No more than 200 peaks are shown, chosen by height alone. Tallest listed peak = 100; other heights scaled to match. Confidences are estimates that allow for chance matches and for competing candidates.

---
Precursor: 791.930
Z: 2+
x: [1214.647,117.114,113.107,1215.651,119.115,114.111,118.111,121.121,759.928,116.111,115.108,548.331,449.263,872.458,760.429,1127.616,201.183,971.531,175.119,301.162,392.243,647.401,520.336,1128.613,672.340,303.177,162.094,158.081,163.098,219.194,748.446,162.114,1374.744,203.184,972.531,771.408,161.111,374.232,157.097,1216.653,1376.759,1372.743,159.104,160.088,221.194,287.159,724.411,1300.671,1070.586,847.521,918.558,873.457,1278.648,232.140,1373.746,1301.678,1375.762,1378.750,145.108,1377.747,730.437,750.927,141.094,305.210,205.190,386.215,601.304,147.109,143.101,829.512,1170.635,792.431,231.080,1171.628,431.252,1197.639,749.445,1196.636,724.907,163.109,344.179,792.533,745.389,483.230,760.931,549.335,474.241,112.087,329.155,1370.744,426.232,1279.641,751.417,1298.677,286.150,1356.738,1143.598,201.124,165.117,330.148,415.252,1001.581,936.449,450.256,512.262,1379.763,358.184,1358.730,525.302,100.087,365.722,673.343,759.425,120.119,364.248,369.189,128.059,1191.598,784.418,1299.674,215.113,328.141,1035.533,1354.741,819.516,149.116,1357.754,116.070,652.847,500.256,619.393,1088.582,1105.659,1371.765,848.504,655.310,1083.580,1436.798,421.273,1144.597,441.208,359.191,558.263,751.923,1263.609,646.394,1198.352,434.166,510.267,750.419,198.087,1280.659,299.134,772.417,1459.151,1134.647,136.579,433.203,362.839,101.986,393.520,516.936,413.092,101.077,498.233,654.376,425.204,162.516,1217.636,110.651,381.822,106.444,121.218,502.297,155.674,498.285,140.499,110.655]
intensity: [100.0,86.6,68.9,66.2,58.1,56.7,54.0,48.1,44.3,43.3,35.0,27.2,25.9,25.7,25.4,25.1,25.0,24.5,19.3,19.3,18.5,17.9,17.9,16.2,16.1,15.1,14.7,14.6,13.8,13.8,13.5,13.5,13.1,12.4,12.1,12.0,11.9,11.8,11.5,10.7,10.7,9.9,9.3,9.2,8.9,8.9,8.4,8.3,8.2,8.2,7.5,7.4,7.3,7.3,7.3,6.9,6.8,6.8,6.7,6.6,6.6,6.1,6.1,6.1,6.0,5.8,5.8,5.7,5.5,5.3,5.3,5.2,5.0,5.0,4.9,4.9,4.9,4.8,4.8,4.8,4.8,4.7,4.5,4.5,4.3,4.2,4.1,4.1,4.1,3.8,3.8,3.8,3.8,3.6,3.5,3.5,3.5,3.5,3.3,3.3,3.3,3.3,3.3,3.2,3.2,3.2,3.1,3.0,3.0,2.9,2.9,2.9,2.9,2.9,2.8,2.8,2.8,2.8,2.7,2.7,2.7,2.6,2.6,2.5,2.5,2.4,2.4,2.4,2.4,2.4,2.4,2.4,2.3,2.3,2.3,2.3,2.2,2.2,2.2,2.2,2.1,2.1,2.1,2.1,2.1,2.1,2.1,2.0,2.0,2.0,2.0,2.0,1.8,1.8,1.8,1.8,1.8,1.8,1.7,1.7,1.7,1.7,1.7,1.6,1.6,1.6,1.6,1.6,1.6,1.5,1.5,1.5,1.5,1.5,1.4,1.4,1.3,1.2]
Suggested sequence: [iTRAQ8plex]-SGVVTVATNM[Oxidation]AGR, probability 0.99
Chemical formula: C58[13C]7H115N20[15N]O22S
Bonds covered: 10 of 12
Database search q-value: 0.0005
Marked peaks:
imm R-NH3	112.087
tag reporter	113.107
tag reporter	114.111
tag reporter	115.108
tag reporter	116.111
tag reporter	117.114
tag reporter	118.111
tag reporter	119.115
tag reporter	120.119
tag reporter	121.121
y1	175.119
y2-NH3	215.113
y2	232.140
y3-NH3	286.150
y3	303.177
tag ion	305.210
a1	364.248
y4-CH4SO	386.215
b1	392.243
a2	421.273
b2-H2O	431.252
int(ATNM[Oxidation])	434.166
b2	449.263
y5-CH4SO	500.256
a3	520.336
b3	548.331
b3 iso1	549.335
y6-CH4SO	601.304
b4	647.401
y7-CH4SO	672.340
y7-CH4SO iso1	673.343
b5-H2O	730.437
b5	748.446
b5 iso1	749.445
p-CH4SO^2	759.928
p-CH4SO^2 iso1	760.429
p-CH4SO^2 iso2	760.931
y8-CH4SO	771.408
y8-CH4SO iso1	772.417
a6	819.516
b6-H2O	829.512
b6	847.521
y9-CH4SO	872.458
y9-CH4SO iso1	873.457
b7	918.558
y9	936.449
b8-H2O	1001.581
y10	1035.533
y11-CH4SO	1070.586
y12-CH4SO	1127.616
y12-CH4SO iso1	1128.613
y12	1191.598

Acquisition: Derived from Phaeodactylum tricornutum. Sample conditions: material: cells. Peptides were produced with trypsin as the protease. Which instrument? LTQ Orbitrap Velos.